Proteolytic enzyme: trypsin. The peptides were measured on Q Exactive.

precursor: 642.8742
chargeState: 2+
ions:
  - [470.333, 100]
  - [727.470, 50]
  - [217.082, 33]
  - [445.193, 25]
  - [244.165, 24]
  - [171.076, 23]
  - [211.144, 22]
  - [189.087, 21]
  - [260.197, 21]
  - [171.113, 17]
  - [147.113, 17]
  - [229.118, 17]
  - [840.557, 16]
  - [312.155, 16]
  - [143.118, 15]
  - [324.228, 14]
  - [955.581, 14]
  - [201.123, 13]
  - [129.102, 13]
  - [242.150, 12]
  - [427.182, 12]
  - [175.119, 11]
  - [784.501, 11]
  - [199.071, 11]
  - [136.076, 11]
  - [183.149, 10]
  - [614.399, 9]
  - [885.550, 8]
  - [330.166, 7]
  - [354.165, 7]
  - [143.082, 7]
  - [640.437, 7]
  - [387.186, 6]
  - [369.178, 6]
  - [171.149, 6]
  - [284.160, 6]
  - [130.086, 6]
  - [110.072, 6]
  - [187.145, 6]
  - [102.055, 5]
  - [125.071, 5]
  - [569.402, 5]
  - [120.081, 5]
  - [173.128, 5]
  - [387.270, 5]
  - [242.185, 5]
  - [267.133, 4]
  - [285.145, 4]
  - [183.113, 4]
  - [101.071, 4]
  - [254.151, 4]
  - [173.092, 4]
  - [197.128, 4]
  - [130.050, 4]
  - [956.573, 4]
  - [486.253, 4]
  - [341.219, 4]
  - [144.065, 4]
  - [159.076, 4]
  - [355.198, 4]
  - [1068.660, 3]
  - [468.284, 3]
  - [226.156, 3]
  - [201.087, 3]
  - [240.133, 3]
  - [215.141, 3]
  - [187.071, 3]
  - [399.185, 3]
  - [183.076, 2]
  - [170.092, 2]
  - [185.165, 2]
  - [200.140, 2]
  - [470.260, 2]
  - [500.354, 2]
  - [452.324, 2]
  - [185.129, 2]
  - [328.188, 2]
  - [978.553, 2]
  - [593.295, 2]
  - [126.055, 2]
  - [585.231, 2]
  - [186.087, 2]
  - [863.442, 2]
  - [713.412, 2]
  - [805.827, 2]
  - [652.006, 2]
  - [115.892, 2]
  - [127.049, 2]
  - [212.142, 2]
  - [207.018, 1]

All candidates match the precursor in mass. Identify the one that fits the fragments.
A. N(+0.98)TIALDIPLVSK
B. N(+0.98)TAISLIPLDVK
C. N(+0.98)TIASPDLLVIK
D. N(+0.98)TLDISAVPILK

(D)
b and y ions matched in the spectrum: 5 for A, 3 for B, 6 for C and 12 for D.

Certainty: 99%
Peaks accounted for: y1-H2O = 129.10 | y1-NH3 = 130.09 | int. AV-CO = 143.12 | y1 = 147.11 | int. SA = 159.08 | int. AV = 171.11 | int. IS-CO = 173.13 | int. IS-H2O = 183.11 | int. PI-CO = 183.15 | int. TL-CO = 187.15 | a2 = 189.09 | int. VP = 197.13 | b2-H2O = 199.07 | int. IS = 201.12 | int. PI = 211.14 | int. TL = 215.14 | b2 = 217.08 | int. LD = 229.12 | y2-H2O = 242.19 | y2 = 260.20 | b3-H2O = 312.16 | int. PIL = 324.23 | b3 = 330.17 | int. SAVP = 355.20 | int. DISA = 387.19 | b4-H2O = 427.18 | b4 = 445.19 | y4-H2O = 452.32 | y4 = 470.33 | y5 = 569.40 | y6 = 640.44 | y7 = 727.47 | y8 = 840.56 | y9 = 955.58 | y10 = 1068.66